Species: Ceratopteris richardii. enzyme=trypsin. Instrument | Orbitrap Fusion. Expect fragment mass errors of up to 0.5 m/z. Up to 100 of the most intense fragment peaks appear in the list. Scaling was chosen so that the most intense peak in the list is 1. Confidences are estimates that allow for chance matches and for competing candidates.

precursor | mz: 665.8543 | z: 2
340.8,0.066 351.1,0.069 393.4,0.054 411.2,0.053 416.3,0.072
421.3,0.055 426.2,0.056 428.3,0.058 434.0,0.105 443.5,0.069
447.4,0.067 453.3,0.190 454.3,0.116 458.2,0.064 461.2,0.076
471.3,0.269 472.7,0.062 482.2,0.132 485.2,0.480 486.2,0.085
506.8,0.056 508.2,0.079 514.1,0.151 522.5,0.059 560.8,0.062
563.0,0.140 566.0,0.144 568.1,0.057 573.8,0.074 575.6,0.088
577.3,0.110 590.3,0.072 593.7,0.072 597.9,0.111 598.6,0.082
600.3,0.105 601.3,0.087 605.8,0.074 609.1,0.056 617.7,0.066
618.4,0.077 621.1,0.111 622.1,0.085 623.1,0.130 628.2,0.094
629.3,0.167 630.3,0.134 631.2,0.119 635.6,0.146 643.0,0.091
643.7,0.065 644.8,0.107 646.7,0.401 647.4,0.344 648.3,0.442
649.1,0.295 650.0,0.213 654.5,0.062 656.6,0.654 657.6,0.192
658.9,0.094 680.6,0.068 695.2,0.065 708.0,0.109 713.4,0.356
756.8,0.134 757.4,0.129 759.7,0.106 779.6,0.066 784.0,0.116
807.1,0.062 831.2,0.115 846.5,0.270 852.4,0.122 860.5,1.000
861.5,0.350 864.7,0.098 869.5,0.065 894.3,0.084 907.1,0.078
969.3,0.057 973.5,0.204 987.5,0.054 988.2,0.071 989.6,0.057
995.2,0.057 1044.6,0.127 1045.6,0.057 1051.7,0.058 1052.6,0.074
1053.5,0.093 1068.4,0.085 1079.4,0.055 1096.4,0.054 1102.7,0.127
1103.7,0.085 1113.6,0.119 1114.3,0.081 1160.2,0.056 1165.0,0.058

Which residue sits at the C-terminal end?
Lysine, i.e. K.

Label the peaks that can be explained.
y5 485.2, y7 +DI 713.4, y8 +F 860.5, y9 +L 973.5, y10 +A 1044.6, b5 471.3, b6 +F 618.4, b8 +DI 846.5, b11 +PAV 1113.6, b5-18 453.3, b6-18 600.3, parent-18^2 656.6, y5 M+1 486.2, y8 M+1 861.5, y10 M+1 1045.6

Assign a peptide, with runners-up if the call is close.
GNDALFDIPAVAK (prob. 0.99)

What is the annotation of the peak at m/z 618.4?
m/z 618.4 is b6: the first 6 residues (GNDALF), charge 1+.

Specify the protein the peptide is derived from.
MD-2-related lipid-recognition domain-containing protein (KP509_24G067400, A0A8T2RVG2), residues 56 to 68.